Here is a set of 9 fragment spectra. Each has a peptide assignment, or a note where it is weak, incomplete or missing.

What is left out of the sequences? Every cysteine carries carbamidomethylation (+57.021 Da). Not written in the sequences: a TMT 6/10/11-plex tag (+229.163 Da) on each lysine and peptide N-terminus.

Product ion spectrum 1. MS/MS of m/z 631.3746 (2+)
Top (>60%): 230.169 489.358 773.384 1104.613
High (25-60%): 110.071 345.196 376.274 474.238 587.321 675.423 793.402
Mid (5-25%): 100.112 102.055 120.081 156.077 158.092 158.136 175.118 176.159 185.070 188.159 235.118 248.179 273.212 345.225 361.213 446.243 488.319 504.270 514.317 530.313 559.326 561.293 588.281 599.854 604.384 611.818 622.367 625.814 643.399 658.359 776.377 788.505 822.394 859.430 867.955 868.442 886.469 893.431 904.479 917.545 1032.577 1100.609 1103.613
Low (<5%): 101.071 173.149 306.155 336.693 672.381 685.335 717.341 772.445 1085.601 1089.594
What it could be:
1. DEIADLK, probability 90%
2. DELADLK, probability 5%
Leucine and isoleucine cannot be told apart here.
Modified residues: only the fixed ones
Neutral mass: 1260.735 Da
Peak assignments (best match): imm(E) at 102.06 | tag ion at 230.17 | b1 at 345.20 | y1 at 376.27 | a2 at 446.24 | b2 at 474.24 | y2 at 489.36 | a3 at 559.33 | b3 at 587.32 | y3 at 604.38 | p-18^2 at 622.37 | b4 at 658.36 | y4 at 675.42 | b5 at 773.38 | y5 at 788.51 | b6 at 886.47 | y6 at 917.55

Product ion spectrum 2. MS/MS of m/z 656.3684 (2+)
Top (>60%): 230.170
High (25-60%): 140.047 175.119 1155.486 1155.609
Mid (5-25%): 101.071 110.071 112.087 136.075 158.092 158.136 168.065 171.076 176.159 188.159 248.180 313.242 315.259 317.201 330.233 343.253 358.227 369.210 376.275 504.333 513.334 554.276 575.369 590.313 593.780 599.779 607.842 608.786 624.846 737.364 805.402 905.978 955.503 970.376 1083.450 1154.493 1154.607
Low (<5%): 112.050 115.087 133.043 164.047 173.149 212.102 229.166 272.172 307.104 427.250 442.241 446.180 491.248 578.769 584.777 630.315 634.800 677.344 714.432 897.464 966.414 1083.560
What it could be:
1. QTYDAQK, probability 60%
Neutral mass: 1310.722 Da
Peak assignments: imm(Q) at 101.07 | imm(Y) at 136.08 | tag ion at 230.17 | a1 at 330.23 | b1 at 358.23 | y1 at 376.28 | y2 at 504.33 | y3 at 575.37 | b4 at 737.36

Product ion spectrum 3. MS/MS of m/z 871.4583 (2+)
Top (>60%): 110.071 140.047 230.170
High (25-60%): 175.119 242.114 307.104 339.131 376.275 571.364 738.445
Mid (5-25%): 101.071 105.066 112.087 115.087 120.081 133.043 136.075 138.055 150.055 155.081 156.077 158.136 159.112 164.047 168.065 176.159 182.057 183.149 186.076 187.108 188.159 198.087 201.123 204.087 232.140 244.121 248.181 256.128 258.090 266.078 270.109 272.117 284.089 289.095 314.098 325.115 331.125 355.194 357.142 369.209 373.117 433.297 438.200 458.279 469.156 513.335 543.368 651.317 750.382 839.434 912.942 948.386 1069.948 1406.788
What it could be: not identified
Neutral mass: 1740.902 Da

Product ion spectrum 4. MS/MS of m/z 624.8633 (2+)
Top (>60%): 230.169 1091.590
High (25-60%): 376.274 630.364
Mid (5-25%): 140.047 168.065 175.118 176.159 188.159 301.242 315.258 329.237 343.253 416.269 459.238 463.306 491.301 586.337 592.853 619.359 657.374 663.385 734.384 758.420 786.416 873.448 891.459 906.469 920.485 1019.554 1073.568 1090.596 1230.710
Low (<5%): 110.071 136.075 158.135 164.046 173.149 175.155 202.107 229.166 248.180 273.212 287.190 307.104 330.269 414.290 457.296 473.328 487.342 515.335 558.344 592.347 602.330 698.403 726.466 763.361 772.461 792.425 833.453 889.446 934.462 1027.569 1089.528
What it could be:
1. VSVDQDK, probability 90%
Modified residues: only the fixed ones
Protein's organism: Nematostella vectensis
Neutral mass: 1247.712 Da
Peak assignments: tag ion at 230.17 | a1 at 301.24 | b1 at 329.24 | y1 at 376.27 | b2 at 416.27 | a3 at 487.34 | y2 at 491.30 | b3 at 515.34 | y3-17 at 602.33 | y3 at 619.36 | b4 at 630.36 | y4 at 734.38 | b5 at 758.42 | y5 at 833.45 | b6 at 873.45 | y6 at 920.49

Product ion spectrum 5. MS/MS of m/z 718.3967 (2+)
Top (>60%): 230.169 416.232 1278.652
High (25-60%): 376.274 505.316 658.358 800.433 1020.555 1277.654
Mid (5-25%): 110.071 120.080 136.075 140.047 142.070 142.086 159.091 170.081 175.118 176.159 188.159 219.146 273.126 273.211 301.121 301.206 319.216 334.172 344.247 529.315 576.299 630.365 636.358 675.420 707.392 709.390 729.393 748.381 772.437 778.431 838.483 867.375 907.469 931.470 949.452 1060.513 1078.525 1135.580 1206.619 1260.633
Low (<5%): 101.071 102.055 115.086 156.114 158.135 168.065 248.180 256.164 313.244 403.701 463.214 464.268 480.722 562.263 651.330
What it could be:
1. EGIECLEK, probability 50%
Neutral mass: 1434.779 Da
Peak assignments: imm(E) at 102.06 | tag ion at 230.17 | y1 at 376.27 | b2 at 416.23 | y2 at 505.32 | b3 at 529.32 | a4 at 630.37 | b4 at 658.36 | p-18^2 at 709.39 | y4 at 778.43 | y5 at 907.47 | b6 at 931.47 | y6 at 1020.56 | b7 at 1060.51

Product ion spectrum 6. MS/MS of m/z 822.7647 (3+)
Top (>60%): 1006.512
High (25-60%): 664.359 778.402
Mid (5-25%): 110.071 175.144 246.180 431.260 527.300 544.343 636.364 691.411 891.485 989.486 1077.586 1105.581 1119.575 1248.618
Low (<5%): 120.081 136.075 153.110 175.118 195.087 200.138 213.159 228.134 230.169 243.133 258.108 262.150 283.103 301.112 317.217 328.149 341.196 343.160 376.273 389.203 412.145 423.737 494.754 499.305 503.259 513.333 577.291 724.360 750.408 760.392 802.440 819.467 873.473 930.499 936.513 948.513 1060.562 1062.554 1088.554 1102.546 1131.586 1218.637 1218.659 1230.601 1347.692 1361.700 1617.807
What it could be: unknown
Neutral mass: 2465.272 Da

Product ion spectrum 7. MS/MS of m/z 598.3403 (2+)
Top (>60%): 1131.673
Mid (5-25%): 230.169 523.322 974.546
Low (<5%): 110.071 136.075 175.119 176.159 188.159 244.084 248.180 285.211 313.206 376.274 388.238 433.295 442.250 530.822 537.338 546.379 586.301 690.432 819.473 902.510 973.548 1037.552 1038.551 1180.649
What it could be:
1. M[+15.9949]EGSIGK, probability 90%
Modified residues: oxidation on M1
Protein's organism: Nematostella vectensis
Neutral mass: 1194.666 Da
Peak assignments: tag ion at 230.17 | y1 at 376.27 | y2 at 433.30 | b2-64 at 442.25 | y3 at 546.38 | b4-64 at 586.30 | y5 at 690.43 | y6 at 819.47

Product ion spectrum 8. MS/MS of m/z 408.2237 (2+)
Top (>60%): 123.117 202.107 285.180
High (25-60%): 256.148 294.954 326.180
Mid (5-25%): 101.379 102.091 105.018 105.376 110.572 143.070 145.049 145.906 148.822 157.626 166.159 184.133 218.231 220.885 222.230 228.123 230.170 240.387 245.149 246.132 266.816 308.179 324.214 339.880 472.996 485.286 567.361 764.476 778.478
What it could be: no peptide assigned
Neutral mass: 814.433 Da

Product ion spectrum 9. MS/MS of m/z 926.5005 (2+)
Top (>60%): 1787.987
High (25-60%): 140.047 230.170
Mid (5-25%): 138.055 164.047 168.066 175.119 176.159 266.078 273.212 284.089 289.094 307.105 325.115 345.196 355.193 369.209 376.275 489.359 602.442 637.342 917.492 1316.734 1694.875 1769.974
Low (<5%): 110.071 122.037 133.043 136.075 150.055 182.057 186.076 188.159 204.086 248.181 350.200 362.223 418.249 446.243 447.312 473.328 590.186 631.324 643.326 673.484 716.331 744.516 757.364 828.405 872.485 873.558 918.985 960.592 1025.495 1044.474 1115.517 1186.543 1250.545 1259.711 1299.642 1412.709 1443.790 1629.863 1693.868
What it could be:
1. DTM[+15.9949]GGNASEAALLK, probability 99%
Modified residues: oxidation on M3
Neutral mass: 1850.986 Da
Peak assignments: tag ion at 230.17 | b1 at 345.20 | y1 at 376.28 | a2 at 418.25 | b2 at 446.24 | y2 at 489.36 | y3 at 602.44 | b5-64 at 643.33 | y4 at 673.48 | y5 at 744.52 | b6-64 at 757.36 | b7-64 at 828.41 | y6 at 873.56 | p-18^2 at 917.49 | y7 at 960.59 | b9-64 at 1044.47 | b10-64 at 1115.52 | b11-64 at 1186.54 | b11 at 1250.55 | y11 at 1259.71 | b12-64 at 1299.64 | b13-64 at 1412.71 | y13-64 at 1443.79

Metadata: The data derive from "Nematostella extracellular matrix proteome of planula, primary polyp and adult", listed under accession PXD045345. Derived from Nematostella vectensis. Proteolysis: trypsin. Tandem mass spectra were obtained on Q Exactive.